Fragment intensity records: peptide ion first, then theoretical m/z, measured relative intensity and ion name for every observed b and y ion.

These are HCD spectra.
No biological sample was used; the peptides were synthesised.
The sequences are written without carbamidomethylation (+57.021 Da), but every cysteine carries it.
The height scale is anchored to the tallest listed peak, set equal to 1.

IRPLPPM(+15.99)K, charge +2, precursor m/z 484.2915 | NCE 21
147.113 | 0.364 = y1
270.192 | 0.727 = b2
289.195 | 0.364 = b5^2
337.721 | 0.273 = b6^2
391.201 | 0.182 = y3
411.239 | 0.273 = b7^2
480.329 | 1.000 = b4
488.254 | 0.818 = y4
577.382 | 0.182 = b5
698.391 | 0.818 = y6
821.470 | 0.545 = b7

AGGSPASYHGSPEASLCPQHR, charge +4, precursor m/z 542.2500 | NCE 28
129.066 | 0.190 = b2
175.119 | 0.040 = y1
186.087 | 0.090 = b3
269.148 | 0.120 = y4^2
273.119 | 0.140 = b4
312.178 | 0.030 = y2
349.164 | 0.140 = y5^2
405.706 | 0.050 = y6^2
440.236 | 0.020 = y3
449.222 | 0.080 = y7^2
484.740 | 0.080 = y8^2
492.565 | 0.020 = y13^3
537.289 | 0.660 = y4
575.930 | 0.050 = y15^3
597.788 | 0.120 = y10^2
599.609 | 0.070 = y16^3
599.760 | 0.020 = b13^2
631.960 | 1.000 = y17^3
635.278 | 0.030 = b14^2
641.304 | 0.020 = y11^2
660.971 | 0.130 = y18^3
669.815 | 0.110 = y12^2
678.794 | 0.010 = b15^2
679.978 | 0.210 = y19^3
697.320 | 0.340 = y5
698.985 | 0.360 = y20^3
738.344 | 0.120 = y13^2
810.404 | 0.090 = y6
819.876 | 0.030 = y14^2
863.392 | 0.070 = y15^2
897.436 | 0.090 = y7
898.910 | 0.060 = y16^2
947.437 | 0.090 = y17^2
968.473 | 0.040 = y8
1198.512 | 0.030 = b13

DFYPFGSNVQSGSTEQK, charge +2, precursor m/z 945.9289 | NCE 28
147.113 | 0.030 = y1
263.103 | 0.160 = b2
275.171 | 0.030 = y2
404.214 | 0.010 = y3
426.166 | 0.050 = b3
505.262 | 0.030 = y4
523.219 | 0.020 = b4
592.294 | 0.020 = y5
649.315 | 0.040 = y6
684.823 | 0.020 = y13^2
727.309 | 0.020 = b6
733.350 | 1.000 = y14^2
736.347 | 0.110 = y7
814.881 | 0.240 = y15^2
864.406 | 0.100 = y8
963.474 | 0.050 = y9
1027.452 | 0.020 = b9
1077.517 | 0.050 = y10
1164.549 | 0.050 = y11
1221.571 | 0.130 = y12
1368.639 | 0.040 = y13
1465.692 | 0.180 = y14

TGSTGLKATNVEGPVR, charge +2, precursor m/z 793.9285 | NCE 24
175.119 | 0.200 = y1
371.240 | 0.050 = y3
404.178 | 0.080 = b5
428.262 | 0.670 = y4
517.262 | 0.220 = b6
535.801 | 0.090 = y10^2
557.304 | 0.190 = y5
592.343 | 0.090 = y11^2
620.854 | 0.230 = y12^2
645.357 | 0.160 = b7
656.373 | 0.080 = y6
671.378 | 0.290 = y13^2
714.894 | 0.260 = y14^2
716.394 | 0.320 = b8
770.416 | 0.240 = y7
817.441 | 0.130 = b9
871.463 | 0.520 = y8
942.500 | 1.000 = y9
1030.553 | 0.070 = b11
1070.595 | 0.620 = y10
1159.595 | 0.350 = b12
1183.679 | 0.070 = y11
1240.701 | 0.090 = y12
1412.738 | 0.060 = b15

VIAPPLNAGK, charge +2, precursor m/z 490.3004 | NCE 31
147.113 | 0.020 = y1
204.134 | 0.020 = y2
213.160 | 0.710 = b2
275.171 | 0.020 = y3
284.197 | 0.110 = b3
300.179 | 0.070 = y6^2
348.706 | 0.670 = y7^2
384.224 | 0.030 = y8^2
389.214 | 0.100 = y4
502.298 | 0.040 = y5
599.351 | 0.600 = y6
696.404 | 1.000 = y7
767.441 | 0.820 = y8
880.525 | 0.030 = y9

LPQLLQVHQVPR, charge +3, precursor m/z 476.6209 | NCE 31
175.119 | 0.167 = y1
211.144 | 0.278 = b2
272.172 | 0.389 = y2
318.682 | 0.278 = y5^2
339.203 | 0.361 = b3
368.217 | 0.111 = y6^2
371.240 | 0.194 = y3
432.246 | 0.167 = y7^2
452.287 | 0.139 = b4
465.282 | 0.028 = b8^2
488.788 | 0.500 = y8^2
499.299 | 0.666 = y4
545.330 | 1.000 = y9^2
609.359 | 0.500 = y10^2
636.358 | 0.666 = y5
657.886 | 0.500 = y11^2
735.426 | 0.333 = y6
863.485 | 0.250 = y7
976.569 | 0.194 = y8
1089.653 | 0.111 = y9

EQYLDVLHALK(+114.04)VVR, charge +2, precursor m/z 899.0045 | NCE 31
175.119 | 0.160 = y1
258.108 | 0.330 = b2
274.187 | 0.050 = y2
373.256 | 0.080 = y3
421.172 | 0.180 = b3
468.791 | 0.110 = y7^2
525.333 | 0.030 = y8^2
534.256 | 0.030 = b4
574.867 | 0.060 = y9^2
615.394 | 0.130 = y4
632.380 | 0.080 = y10^2
649.283 | 0.090 = b5
688.922 | 0.170 = y11^2
728.478 | 0.230 = y5
748.351 | 0.160 = b6
770.454 | 0.370 = y12^2
799.515 | 0.540 = y6
834.483 | 0.090 = y13^2
861.435 | 0.080 = b7
936.574 | 1.000 = y7
998.494 | 0.110 = b8
1049.658 | 0.670 = y8
1069.531 | 0.070 = b9
1148.726 | 0.220 = y9
1182.615 | 0.050 = b10
1263.753 | 0.450 = y10
1376.837 | 0.170 = y11
1424.753 | 0.030 = b11
1539.901 | 0.110 = y12
1622.890 | 0.040 = b13

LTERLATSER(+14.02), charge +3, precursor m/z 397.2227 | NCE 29
189.135 | 0.070 = y1
215.139 | 0.020 = b2
318.177 | 0.010 = y2
405.209 | 0.050 = y3
423.743 | 0.080 = y7^2
488.265 | 0.320 = y8^2
500.283 | 0.020 = b4
506.257 | 0.080 = y4
538.788 | 1.000 = y9^2
577.294 | 0.040 = y5
684.404 | 0.010 = b6
690.378 | 0.040 = y6

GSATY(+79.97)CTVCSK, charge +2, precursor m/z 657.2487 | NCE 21
145.061 | 0.030 = b2
147.113 | 0.050 = y1
216.098 | 0.030 = b3
234.145 | 0.170 = y2
317.146 | 0.200 = b4
394.175 | 0.420 = y3
493.244 | 0.120 = y4
549.703 | 0.960 = y8^2
560.175 | 0.120 = b5
585.222 | 1.000 = y9^2
594.292 | 0.100 = y5
628.738 | 0.080 = y10^2
720.206 | 0.040 = b6
754.322 | 0.350 = y6
821.254 | 0.040 = b7
920.322 | 0.120 = b8
997.352 | 0.410 = y7
1080.353 | 0.090 = b9
1098.400 | 0.250 = y8
1167.385 | 0.020 = b10
1169.437 | 0.030 = y9

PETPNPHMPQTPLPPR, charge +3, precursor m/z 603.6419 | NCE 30
175.119 | 0.100 = y1
227.103 | 0.480 = b2
290.184 | 0.030 = y5^2
328.150 | 0.260 = b3
369.224 | 0.240 = y3
387.182 | 0.290 = b7^2
452.703 | 0.110 = b8^2
453.264 | 0.140 = y8^2
539.246 | 0.090 = b5
565.258 | 0.030 = b10^2
579.361 | 0.480 = y5
587.313 | 0.030 = y10^2
635.840 | 0.230 = y11^2
680.409 | 0.160 = y6
741.388 | 0.270 = y13^2
773.358 | 0.090 = b7
791.912 | 0.270 = y14^2
808.468 | 0.030 = y7
856.433 | 0.070 = y15^2
904.398 | 0.080 = b8
905.520 | 1.000 = y8
1036.561 | 0.210 = y9
1270.672 | 0.040 = y11

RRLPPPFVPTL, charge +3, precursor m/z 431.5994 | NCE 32
132.102 | 0.220 = y1
233.150 | 0.050 = y2
262.177 | 0.020 = b4^2
310.703 | 0.110 = b5^2
330.202 | 0.120 = y3
359.230 | 0.170 = b6^2
426.294 | 0.020 = b3
432.764 | 1.000 = b7^2
482.298 | 0.800 = b8^2
530.824 | 0.080 = b9^2
581.348 | 0.120 = b10^2
717.452 | 0.010 = b6
864.520 | 0.150 = b7
963.589 | 0.040 = b8

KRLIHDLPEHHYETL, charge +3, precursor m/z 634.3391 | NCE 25
132.102 | 0.091 = y1
233.150 | 0.273 = y2
324.719 | 0.091 = b5^2
382.232 | 0.364 = b6^2
438.774 | 1.000 = b7^2
513.238 | 0.273 = y8^2
569.780 | 0.273 = y9^2
620.352 | 0.182 = b10^2
688.881 | 0.182 = b11^2
763.457 | 0.273 = b6
770.413 | 0.182 = b12^2
834.934 | 0.364 = b13^2
1025.469 | 0.273 = y8